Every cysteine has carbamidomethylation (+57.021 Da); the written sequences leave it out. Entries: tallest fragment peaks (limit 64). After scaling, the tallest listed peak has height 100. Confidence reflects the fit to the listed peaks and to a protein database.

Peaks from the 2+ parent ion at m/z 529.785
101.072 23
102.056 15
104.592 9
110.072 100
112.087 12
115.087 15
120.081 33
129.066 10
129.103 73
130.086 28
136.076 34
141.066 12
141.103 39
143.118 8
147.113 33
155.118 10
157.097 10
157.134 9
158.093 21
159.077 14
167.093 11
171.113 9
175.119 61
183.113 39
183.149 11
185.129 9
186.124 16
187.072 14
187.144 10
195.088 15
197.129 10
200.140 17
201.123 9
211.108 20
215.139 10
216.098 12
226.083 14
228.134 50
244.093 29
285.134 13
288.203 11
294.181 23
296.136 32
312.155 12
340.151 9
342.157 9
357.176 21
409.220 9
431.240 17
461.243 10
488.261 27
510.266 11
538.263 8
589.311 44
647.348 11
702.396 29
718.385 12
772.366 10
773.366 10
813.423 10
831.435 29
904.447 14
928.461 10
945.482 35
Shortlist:
  INELTGHFK 99%
Elemental formula: C48H75N13O14; Monoisotopic mass: 1057.5556 Da; Explained intensity: 63%; Backbone bonds with an ion: 8 of 8; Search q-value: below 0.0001; Source protein: Small ribosomal subunit protein uS15 (rpsO, Q7WCP9); Protein's organism: Bordetella bronchiseptica; Observed mass: 1057.555 Da; Residues whose order the peaks leave open: none
Annotated peaks:
mz,ion
102.056,E immonium
110.072,H immonium
120.081,F immonium
129.103,y1-H2O
130.086,y1-NH3
141.066,internal TG-H2O
147.113,y1
159.077,internal TG
167.093,internal GH-CO
187.144,internal LT-CO
195.088,internal GH
197.129,internal LT-H2O
200.140,a2
211.108,b2-NH3
215.139,internal LT
216.098,internal NE-CO
226.083,internal NE-H2O
228.134,b2
244.093,internal NE
285.134,internal HF
294.181,y2
296.136,internal TGH
340.151,b3-NH3
342.157,internal GHF
357.176,b3
409.220,internal LTGH
431.240,y3
488.261,y4
589.311,y5
702.396,y6
813.423,y7-H2O
831.435,y7
928.461,y8-NH3
945.482,y8

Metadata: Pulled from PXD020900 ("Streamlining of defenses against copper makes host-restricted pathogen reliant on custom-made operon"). Sample organism: Bordetella bronchiseptica. Experimental condition: material: cells; medium: Stainer-Scholte medium. Digestion enzyme: trypsin. MS/MS acquired on Q Exactive.